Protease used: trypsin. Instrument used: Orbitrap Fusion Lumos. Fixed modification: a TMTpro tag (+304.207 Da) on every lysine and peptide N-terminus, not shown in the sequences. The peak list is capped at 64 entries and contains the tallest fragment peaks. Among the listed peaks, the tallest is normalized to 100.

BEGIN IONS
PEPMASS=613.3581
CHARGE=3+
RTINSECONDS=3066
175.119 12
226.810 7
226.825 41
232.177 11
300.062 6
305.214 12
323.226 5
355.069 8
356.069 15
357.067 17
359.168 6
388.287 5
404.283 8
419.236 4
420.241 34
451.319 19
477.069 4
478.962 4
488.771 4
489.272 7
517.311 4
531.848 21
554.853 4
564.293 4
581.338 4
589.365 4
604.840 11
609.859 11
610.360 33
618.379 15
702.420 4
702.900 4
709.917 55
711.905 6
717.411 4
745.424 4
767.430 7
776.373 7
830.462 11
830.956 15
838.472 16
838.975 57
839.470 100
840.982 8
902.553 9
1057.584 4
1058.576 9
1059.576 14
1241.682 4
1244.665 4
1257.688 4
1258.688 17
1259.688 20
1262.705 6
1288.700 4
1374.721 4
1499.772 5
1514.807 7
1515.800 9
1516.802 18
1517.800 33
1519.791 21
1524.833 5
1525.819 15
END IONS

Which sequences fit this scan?
1. N(deam)SGPDKLTLQR (99%)

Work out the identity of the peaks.
* 709.917 = y10^2
* 420.241 = b1
* 531.848 = y6^2
* 175.119 = y1
* 305.214 = intact tag
* 604.840 = b6^2
* 776.373 = b5
* 711.905 = b8^2
* 589.365 = y7^2
* 517.311 = y4
* 702.900 = b8-H2O^2
* 564.293 = b3

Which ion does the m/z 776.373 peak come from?
m/z: 776.373 | Ion: b5 | Description: the first 5 residues (NSGPD), charge 1+

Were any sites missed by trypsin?
Count: 1. Location: after K6.

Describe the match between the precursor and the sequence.
Error in ppm: -1.6 (calculated m/z 613.3591).